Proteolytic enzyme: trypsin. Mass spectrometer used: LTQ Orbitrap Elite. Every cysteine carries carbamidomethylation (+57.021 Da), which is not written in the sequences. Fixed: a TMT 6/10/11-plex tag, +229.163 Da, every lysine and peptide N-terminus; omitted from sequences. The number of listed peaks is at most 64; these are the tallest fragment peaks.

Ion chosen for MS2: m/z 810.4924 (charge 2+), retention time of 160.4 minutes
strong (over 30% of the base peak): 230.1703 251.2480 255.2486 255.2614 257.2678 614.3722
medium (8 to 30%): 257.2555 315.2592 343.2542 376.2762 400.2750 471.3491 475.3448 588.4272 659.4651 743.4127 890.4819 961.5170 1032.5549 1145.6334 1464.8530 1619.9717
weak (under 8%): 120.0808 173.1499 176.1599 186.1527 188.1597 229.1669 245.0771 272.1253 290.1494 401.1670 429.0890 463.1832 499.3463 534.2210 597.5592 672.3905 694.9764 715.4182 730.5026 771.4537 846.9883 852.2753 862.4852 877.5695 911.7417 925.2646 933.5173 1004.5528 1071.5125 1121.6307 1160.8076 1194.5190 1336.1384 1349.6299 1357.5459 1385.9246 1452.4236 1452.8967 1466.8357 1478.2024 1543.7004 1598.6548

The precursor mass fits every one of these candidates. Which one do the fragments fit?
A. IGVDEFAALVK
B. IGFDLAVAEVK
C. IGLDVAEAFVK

Pick A, IGVDEFAALVK.

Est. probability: 0.99
Peak labels: 230.1703 (tag ion), 614.3722 (b4), 961.5170 (b7), 1032.5549 (b8), 743.4127 (b5), 376.2762 (y1), 400.2750 (b2), 315.2592 (a1), 890.4819 (b6), 343.2542 (b1), 475.3448 (y2), 1619.9717 (precursor), 1145.6334 (b9), 588.4272 (y3), 471.3491 (a3), 659.4651 (y4), 862.4852 (a6), 730.5026 (y5), 499.3463 (b3), 120.0808 (F immonium), 715.4182 (a5), 933.5173 (a7), 877.5695 (y6), 401.1670 (internal GVDE), 463.1832 (internal DEFA), 1121.6307 (y8), 272.1253 (internal GVD), 290.1494 (internal FAA)